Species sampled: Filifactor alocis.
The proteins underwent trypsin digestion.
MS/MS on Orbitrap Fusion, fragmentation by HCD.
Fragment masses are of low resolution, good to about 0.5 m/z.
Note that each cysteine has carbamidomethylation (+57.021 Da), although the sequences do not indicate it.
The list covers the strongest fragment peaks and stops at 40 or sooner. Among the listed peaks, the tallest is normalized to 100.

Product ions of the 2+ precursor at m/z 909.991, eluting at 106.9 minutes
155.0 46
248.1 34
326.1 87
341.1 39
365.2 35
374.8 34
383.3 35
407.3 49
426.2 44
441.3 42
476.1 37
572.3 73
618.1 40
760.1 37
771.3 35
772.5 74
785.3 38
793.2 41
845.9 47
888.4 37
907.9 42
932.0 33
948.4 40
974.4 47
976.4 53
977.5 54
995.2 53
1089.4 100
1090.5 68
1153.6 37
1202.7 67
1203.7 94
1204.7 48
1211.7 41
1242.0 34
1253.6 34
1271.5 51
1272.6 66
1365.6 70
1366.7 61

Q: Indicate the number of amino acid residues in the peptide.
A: 17 amino acid residues.

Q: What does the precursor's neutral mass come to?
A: With 1.00728 as the proton mass, (m/z − 1.00728) × 2 = 1817.967 Da.

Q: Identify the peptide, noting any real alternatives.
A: GPIDAYLDMASIIQIAK, 99%

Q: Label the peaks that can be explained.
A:
155.0 → b2
383.3 → b4
441.3 → y4-H2O
572.3 → y5
772.5 → y7
974.4 → y9
976.4 → b9
1089.4 → y10
1090.5 → y10 iso1
1202.7 → y11
1365.6 → y12
1366.7 → y12 iso1

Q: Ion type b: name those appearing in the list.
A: b2, b4 and b9.

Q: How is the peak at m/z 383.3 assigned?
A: m/z 383.3, ion b4, the first 4 residues (GPID), charge 1+.